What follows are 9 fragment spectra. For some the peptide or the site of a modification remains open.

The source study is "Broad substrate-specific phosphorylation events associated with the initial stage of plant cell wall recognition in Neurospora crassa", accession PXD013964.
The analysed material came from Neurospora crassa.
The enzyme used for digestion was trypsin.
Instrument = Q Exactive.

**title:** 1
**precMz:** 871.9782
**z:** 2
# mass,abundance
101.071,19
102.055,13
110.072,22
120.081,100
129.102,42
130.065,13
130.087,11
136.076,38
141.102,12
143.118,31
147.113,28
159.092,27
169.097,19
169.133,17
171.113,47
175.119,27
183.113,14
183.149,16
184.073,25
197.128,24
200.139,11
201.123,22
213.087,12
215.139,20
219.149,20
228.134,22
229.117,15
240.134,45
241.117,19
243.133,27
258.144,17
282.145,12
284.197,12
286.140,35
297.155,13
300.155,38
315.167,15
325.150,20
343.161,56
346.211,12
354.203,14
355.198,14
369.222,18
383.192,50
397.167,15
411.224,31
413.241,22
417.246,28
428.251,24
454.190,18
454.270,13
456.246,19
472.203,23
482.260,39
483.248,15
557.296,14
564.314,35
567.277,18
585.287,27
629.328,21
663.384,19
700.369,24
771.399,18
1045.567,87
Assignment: GDLGIEIPAAE(me)VFAAQK
Confidence: 0.85
Other candidates: -
Annotation: imm Q at 101.07 | imm E at 102.06 | imm F at 120.08 | y1-H2O at 129.10 | y1-NH3 at 130.09 | y1 at 147.11 | int(PAA) at 240.13 | a3 at 258.14 | int(GIE-H2O) at 282.15 | int(LGI) at 284.20 | b3 at 286.14 | int(GIE) at 300.16 | a4 at 315.17 | b4-H2O at 325.15 | b4 at 343.16 | y3 at 346.21 | int(PAAE(me)) at 383.19 | int(EIPA) at 411.22 | int(LGIE) at 413.24 | y4 at 417.25 | a5 at 428.25 | b5 at 456.25 | int(PAAE(me)V) at 482.26 | a6 at 557.30 | y5 at 564.31 | b6-H2O at 567.28 | b6 at 585.29 | int(PAAE(me)VF) at 629.33 | y6 at 663.38 | y10 at 1045.57

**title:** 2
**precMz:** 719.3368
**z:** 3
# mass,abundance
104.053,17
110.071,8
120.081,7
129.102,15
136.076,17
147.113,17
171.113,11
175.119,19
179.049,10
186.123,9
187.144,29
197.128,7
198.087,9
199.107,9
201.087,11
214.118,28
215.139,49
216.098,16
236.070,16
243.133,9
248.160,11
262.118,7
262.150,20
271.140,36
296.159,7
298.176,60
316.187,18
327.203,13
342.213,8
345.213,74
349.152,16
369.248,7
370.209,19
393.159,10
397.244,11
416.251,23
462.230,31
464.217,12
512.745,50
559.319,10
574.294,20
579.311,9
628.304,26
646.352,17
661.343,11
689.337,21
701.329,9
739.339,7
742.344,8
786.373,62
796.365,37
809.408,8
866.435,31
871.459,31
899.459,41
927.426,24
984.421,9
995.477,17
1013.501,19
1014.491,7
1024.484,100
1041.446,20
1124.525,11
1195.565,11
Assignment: RIGEGDTGLNTGGMGC(cam)YAPTK via the M+1 peak
Confidence: 0.98
Other candidates: -
Annotation: imm M at 104.05 | y1-H2O at 129.10 | imm Y at 136.08 | y1 at 147.11 | int(TGG-H2O) at 198.09 | int(TGG) at 216.10 | y2 at 248.16 | y3-H2O at 327.20 | y3 at 345.21 | y4 at 416.25 | y5 at 579.31 | b6 at 628.30 | y6 at 739.34 | b8 at 786.37 | y7 at 796.37 | a9 at 871.46 | b9 at 899.46 | y9 at 984.42 | b10 at 1013.50 | y10 at 1041.45

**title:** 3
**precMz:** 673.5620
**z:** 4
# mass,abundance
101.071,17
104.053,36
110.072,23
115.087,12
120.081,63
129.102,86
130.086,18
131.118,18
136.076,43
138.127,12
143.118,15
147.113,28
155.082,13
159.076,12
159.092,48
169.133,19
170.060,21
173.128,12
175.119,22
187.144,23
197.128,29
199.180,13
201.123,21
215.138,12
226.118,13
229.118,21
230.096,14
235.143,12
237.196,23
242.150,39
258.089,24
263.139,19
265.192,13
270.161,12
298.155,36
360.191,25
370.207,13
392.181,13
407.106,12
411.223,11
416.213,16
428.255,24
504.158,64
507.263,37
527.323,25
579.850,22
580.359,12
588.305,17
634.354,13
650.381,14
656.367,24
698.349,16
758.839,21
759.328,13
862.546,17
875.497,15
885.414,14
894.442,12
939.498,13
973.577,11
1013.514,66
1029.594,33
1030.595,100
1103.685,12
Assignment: GEGSWEILGIMPC(cam)MDPPRHDTYK via the M+2 peak
Confidence: 0.60
Other candidates: -
Annotation: imm M at 104.05 | imm H at 110.07 | y1-H2O at 129.10 | y1-NH3 at 130.09 | imm Y at 136.08 | y1 at 147.11 | a2 at 159.08 | imm W at 159.09 | int(C(cam)MD) at 407.11 | y3 at 411.22 | int(PC(cam)MD) at 504.16 | y8^2+ at 507.26 | y12^2+ at 758.84 | b7 at 759.33 | y8 at 1013.51

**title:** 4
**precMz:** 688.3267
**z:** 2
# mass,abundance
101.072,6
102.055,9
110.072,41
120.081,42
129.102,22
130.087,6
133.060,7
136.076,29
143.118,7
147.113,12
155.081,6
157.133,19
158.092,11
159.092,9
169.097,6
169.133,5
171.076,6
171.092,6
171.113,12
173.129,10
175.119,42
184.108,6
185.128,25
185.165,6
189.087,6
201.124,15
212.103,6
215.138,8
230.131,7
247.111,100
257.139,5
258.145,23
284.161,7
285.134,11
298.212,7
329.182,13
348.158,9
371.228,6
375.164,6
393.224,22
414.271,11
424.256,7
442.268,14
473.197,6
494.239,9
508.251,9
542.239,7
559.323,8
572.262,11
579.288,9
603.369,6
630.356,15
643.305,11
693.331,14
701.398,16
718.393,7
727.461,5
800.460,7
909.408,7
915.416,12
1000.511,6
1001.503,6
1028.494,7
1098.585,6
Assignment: HFGMVAGGTGITPM
Confidence: 0.99
Other candidates: -
Annotation: imm H at 110.07 | imm F at 120.08 | y2 at 247.11 | a2 at 257.14 | b2 at 285.13 | int(GTGI) at 329.18 | y3 at 348.16 | b4 at 473.20 | b5 at 572.26 | b6 at 643.31 | b10 at 915.42 | b11 at 1028.49

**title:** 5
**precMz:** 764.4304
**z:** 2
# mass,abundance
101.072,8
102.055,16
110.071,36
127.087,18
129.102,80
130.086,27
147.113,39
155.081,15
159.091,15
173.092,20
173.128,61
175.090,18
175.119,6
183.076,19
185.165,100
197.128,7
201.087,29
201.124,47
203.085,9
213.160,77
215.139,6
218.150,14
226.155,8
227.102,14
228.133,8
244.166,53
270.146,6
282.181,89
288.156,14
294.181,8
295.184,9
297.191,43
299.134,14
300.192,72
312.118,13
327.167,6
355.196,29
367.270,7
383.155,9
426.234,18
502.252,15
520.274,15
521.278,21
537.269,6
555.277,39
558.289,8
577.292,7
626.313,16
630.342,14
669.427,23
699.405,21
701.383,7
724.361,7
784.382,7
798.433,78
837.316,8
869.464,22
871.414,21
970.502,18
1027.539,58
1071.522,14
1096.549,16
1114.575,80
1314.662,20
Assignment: VLSISGTAPAKEEPK via the M+1 peak
Confidence: 0.99
Other candidates: -
Annotation: imm E at 102.06 | y1-H2O at 129.10 | y1-NH3 at 130.09 | y1 at 147.11 | int(TA-H2O) at 155.08 | int(TA) at 173.09 | int(LS-CO) at 173.13 | a2 at 185.17 | int(LS) at 201.12 | b2 at 213.16 | y2-H2O at 226.16 | int(EP) at 227.10 | y2 at 244.17 | int(TAP) at 270.15 | b3-H2O at 282.18 | int(SIS) at 288.16 | int(PAK) at 297.19 | b3 at 300.19 | int(GTAP) at 327.17 | y3-H2O at 355.20 | y8-H2O^2+ at 426.23 | y4 at 502.25 | int(PAKEE) at 555.28 | y5 at 630.34 | y6 at 701.38 | y7 at 798.43 | y8 at 869.46 | y10 at 1027.54 | y11 at 1114.58

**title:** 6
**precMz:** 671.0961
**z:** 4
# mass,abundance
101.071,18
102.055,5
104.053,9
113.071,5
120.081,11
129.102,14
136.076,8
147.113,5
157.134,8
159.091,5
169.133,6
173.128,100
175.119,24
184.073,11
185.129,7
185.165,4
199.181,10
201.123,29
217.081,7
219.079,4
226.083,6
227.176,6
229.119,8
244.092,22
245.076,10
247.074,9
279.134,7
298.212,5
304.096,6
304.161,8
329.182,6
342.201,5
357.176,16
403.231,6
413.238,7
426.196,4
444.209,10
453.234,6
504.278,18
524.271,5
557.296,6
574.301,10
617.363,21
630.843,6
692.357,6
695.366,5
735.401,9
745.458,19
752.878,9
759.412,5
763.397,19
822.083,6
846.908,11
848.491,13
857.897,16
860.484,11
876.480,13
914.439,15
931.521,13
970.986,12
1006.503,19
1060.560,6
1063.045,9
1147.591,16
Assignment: SLQDIIAILGMDELSEADKLTVER and a sodium ion in place of a proton (+21.982 Da), position not fixed by the fragments
Confidence: 0.90
Other candidates: -
Annotation: imm Q at 101.07 | imm E at 102.06 | imm M at 104.05 | int(IA-CO) at 157.13 | a2 at 173.13 | y1 at 175.12 | int(IA) at 185.13 | int(II-CO) at 199.18 | b2 at 201.12 | int(SE) at 217.08 | int(II) at 227.18 | int(DI) at 229.12 | int(QD) at 244.09 | int(IIA) at 298.21 | y2 at 304.16 | b3 at 329.18 | int(DII) at 342.20 | int(LQD) at 357.18 | y3 at 403.23 | int(DIIA) at 413.24 | b4-H2O at 426.20 | b4 at 444.21 | y4 at 504.28 | b5 at 557.30 | y10^2+ at 574.30 | y5 at 617.36 | y11^2+ at 630.84 | y12^2+ at 695.37 | y6 at 745.46 | y15^2+ at 857.90 | y7 at 860.48 | y16^2+ at 914.44 | y8 at 931.52 | y17^2+ at 970.99 | y18^2+ at 1006.50 | y9 at 1060.56 | y19^2+ at 1063.05 | y10 at 1147.59

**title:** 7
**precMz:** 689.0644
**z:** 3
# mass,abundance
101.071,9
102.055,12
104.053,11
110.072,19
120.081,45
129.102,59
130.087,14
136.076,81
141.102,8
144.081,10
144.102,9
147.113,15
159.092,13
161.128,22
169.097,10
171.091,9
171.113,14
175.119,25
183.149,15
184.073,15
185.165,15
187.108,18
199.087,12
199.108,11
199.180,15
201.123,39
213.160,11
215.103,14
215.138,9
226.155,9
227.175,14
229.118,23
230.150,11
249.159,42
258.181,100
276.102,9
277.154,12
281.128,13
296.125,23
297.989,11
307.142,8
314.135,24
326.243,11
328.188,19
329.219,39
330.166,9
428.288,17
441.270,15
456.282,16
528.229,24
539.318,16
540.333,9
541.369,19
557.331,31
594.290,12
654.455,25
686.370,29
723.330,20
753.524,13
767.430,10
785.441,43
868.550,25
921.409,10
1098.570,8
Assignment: no peptide assigned

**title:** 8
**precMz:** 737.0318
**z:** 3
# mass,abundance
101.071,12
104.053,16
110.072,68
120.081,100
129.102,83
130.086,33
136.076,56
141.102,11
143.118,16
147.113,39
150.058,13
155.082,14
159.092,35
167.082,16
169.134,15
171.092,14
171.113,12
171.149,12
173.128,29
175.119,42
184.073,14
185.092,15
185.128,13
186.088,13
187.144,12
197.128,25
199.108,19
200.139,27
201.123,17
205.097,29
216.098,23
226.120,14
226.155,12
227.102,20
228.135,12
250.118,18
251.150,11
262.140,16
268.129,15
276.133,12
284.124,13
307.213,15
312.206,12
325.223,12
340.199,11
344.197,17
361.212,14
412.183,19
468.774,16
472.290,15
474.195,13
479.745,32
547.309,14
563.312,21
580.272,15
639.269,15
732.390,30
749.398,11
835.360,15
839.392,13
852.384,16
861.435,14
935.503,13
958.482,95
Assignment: FGATDFVNPSTLPEGQSVVDK via the M+1 peak
Confidence: 0.98
Other candidates: -
Annotation: imm Q at 101.07 | imm F at 120.08 | y1-H2O at 129.10 | y1-NH3 at 130.09 | y1 at 147.11 | b2 at 205.10 | y2 at 262.14 | b3 at 276.13 | int(PEG) at 284.12 | y3 at 361.21 | int(PEGQ) at 412.18 | b5-H2O at 474.20 | y9^2+ at 479.75 | y5 at 547.31 | b6 at 639.27 | y7 at 732.39 | b8-NH3 at 835.36 | b8 at 852.38 | y8 at 861.44 | y9 at 958.48

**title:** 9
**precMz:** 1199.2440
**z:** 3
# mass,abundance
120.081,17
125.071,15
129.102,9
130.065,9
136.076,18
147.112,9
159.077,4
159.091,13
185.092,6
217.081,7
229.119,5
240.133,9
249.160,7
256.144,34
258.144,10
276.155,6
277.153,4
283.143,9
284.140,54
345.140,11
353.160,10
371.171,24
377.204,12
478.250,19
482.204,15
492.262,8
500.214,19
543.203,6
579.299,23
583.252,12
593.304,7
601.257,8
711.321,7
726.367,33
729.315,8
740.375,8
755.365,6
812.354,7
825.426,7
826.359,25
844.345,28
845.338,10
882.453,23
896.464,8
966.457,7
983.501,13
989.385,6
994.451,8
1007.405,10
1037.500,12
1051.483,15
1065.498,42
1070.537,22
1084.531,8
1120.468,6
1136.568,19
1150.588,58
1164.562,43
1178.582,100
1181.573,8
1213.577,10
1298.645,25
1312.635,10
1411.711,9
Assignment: no peptide assigned